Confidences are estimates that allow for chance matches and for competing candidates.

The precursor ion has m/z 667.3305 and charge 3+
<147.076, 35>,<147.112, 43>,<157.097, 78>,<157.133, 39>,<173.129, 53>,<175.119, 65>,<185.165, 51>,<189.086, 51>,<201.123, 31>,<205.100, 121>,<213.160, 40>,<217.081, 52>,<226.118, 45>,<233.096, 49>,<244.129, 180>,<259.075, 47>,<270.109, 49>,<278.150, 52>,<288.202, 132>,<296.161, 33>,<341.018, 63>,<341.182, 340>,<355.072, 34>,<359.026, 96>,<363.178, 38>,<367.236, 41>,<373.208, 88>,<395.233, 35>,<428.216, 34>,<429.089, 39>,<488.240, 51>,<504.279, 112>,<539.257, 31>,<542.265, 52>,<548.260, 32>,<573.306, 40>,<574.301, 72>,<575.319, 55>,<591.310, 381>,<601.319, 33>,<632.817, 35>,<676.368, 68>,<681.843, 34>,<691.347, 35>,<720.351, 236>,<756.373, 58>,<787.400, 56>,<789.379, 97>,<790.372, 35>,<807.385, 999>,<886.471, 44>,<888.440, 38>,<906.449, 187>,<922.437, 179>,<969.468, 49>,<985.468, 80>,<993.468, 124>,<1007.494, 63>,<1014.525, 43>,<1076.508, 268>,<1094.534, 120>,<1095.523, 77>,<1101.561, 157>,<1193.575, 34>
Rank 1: KLGFETMDATVSESSEIR (prob. 99%)
PTMs: none | Theoretical neutral mass: 1998.9568 Da | Precursor mass error: +6.4 ppm | Backbone bonds with an ion: 11 of 17 | Protein: ABC transporter substrate binding protein (ANACAC_00294, B0M9S1) | Precursor neutral mass: 1998.970 Da | Order taken from the database: K1-E5, M7-D8, S15-E16
Assignments:
* 175.12 = y(1)
* 288.20 = y(2)
* 504.28 = y(4)
* 591.31 = y(5)
* 296.16 = y(5) 2+
* 720.35 = y(6)
* 807.39 = y(7)
* 906.45 = y(8)
* 1007.49 = y(9)
* 575.32 = b(5)
* 676.37 = b(6)
* 922.44 = b(8)
* 993.47 = b(9)
* 1094.53 = b(10)
* 1193.58 = b(11)
* 244.13 = y(4)-NH3 2+
* 573.31 = y(5)-H2O
* 789.38 = y(7)-H2O
* 888.44 = y(8)-H2O
* 790.37 = b(7)-NH3
* 488.24 = b(9)-H2O 2+
* 1076.51 = b(10)-H2O
* 539.26 = b(10)-NH3 2+
* 173.13 = int(TV-CO)
* 189.09 = int(SE-CO)
* 201.12 = int(TV)
* 205.10 = int(TM-CO)
* 217.08 = int(SE)
* 233.10 = int(TM)

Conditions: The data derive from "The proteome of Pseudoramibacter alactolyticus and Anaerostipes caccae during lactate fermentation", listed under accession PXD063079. Species in the dataset: Anaerostipes caccae and Pseudoramibacter alactolyticus. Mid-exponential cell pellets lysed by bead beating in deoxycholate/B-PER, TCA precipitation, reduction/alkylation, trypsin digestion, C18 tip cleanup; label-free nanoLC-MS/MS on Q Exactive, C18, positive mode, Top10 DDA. Sample details: material: cells; time: mid-exponential phase. Proteins were subjected to digestion with trypsin. These are HCD spectra acquired on Q Exactive.